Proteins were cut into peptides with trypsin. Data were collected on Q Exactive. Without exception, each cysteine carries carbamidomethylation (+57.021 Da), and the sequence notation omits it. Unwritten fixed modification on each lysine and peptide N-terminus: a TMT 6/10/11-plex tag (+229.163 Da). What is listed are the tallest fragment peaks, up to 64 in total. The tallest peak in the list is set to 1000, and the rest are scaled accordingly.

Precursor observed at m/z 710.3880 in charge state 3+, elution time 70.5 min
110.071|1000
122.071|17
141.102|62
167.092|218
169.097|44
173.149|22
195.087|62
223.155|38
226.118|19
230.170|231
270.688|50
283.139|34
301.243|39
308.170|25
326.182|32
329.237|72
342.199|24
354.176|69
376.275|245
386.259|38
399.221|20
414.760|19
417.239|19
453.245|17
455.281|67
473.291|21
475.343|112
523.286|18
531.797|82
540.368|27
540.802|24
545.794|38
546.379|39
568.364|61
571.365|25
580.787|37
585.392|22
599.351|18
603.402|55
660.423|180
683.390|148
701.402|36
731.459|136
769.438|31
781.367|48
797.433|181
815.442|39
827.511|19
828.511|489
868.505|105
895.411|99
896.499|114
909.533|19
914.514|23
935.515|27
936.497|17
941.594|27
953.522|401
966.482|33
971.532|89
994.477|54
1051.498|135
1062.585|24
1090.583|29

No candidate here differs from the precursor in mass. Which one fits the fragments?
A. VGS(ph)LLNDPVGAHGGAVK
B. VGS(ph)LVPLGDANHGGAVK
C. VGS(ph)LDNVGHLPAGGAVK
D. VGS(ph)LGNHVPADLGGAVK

Best fit: C

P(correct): 0.99
Labelled peaks: imm(H) (110.071) | y7 (828.511) | b8-H3PO4 (953.522) | y1 (376.275) | whole tag (230.170) | internal-GH-CO (167.092) | b6-H3PO4 (797.433) | y5 (660.423) | b5-H3PO4 (683.390) | y6 (731.459) | b8 (1051.498) | b7-H3PO4 (896.499) | y2 (475.343) | b6 (895.411) | b1 (329.237) | internal-PAGGA (354.176) | b3-H3PO4 (455.281) | internal-PA-CO (141.102) | internal-GH (195.087) | b4-H3PO4 (568.364) | y4 (603.402) | b7 (994.477) | b5 (781.367) | internal-PA (169.097) | a1 (301.243) | y3 (546.379) | b9-H3PO4++ (545.794) | b2 (386.259) | internal-PAGG (283.139) | a7 (966.482) | b9-H3PO4 (1090.583) | y8 (941.594) | internal-GHL (308.170) | y4-H2O (585.392) | internal-PAG (226.118) | y7++ (414.760) | internal-PAGGAV (453.245)